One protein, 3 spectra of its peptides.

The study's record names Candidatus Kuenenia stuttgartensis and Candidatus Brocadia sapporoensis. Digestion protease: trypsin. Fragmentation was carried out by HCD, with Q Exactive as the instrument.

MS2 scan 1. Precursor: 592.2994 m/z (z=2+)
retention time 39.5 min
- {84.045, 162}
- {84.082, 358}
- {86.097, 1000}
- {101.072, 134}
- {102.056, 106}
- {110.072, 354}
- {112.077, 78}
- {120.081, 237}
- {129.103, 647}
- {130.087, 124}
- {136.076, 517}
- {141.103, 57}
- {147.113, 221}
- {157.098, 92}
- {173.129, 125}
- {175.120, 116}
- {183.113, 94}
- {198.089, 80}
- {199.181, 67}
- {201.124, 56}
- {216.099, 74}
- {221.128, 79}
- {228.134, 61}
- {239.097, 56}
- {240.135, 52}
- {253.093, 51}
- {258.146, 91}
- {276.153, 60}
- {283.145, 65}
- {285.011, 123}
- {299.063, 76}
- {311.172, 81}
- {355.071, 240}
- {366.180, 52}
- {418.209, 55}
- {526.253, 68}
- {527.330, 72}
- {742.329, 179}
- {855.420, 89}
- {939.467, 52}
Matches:
1. QSLISESYEK (99%)
Matched peaks:
84.045: imm E-H2O
84.082: imm K-NH3
86.097: imm L/I
101.072: a1
102.056: imm E
129.103: y1-H2O
130.087: y1-NH3
136.076: imm Y
147.113: y1
173.129: int. SL-CO
183.113: int. SL-H2O
198.089: b2-H2O
201.124: int. SL
216.099: b2
258.146: y2-H2O
276.153: y2
311.172: b3-H2O
526.253: y4
742.329: y6
855.420: y7

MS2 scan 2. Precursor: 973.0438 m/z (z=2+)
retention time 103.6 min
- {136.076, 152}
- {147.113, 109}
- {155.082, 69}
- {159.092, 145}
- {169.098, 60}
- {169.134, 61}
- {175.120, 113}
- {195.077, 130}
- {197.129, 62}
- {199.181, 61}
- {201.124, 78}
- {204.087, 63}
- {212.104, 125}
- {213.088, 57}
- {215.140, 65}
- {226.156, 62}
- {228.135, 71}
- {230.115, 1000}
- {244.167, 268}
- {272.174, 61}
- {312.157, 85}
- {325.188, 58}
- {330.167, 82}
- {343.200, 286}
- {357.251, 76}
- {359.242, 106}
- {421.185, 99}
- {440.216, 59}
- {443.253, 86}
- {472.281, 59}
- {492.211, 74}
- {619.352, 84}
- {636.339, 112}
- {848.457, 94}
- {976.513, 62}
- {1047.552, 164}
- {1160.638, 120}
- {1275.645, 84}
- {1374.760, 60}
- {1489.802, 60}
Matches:
1. TQILDTLLAQTQFDLPK (99%)
Matched peaks:
147.113: y1
197.129: int. TL-H2O
212.104: b2-H2O
213.088: b2-NH3
215.140: int. TL
226.156: y2-H2O
230.115: b2
244.167: y2
312.157: int. LDT-H2O
325.188: b3-H2O
330.167: int. LDT
343.200: b3
357.251: y3
443.253: int. ILDT
472.281: y4
492.211: int. TQFD
619.352: y5
848.457: y7
976.513: y8
1047.552: y9
1160.638: y10
1374.760: y12
1489.802: y13

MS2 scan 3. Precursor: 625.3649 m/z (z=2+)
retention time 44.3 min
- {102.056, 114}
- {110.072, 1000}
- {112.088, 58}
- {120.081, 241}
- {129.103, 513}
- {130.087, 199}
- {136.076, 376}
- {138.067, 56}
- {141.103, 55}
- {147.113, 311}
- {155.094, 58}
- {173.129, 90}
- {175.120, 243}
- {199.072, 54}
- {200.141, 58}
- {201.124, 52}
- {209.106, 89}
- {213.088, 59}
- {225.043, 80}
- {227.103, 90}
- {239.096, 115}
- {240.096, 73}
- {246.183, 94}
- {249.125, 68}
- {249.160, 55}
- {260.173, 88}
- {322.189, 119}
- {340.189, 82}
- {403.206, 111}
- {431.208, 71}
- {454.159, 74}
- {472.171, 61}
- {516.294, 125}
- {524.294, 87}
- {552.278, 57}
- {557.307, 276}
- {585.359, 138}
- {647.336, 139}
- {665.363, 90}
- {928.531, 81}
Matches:
1. IAHTEIPELVK (99%)
Matched peaks:
102.056: imm E
110.072: imm H
129.103: y1-H2O
130.087: y1-NH3
147.113: y1
246.183: y2
322.189: b3
340.189: int. EIP
524.294: y9-H2O(2+)
552.278: b5
585.359: y5
665.363: b6
928.531: y8

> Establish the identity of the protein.
Trigger factor (tig, Q1PW16, Kuenenia stuttgartiensis).

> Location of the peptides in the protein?
QSLISESYEK (68-77), IAHTEIPELVK (198-208), TQILDTLLAQTQFDLPK (294-310).

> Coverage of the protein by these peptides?
38 out of 435 residues (9%).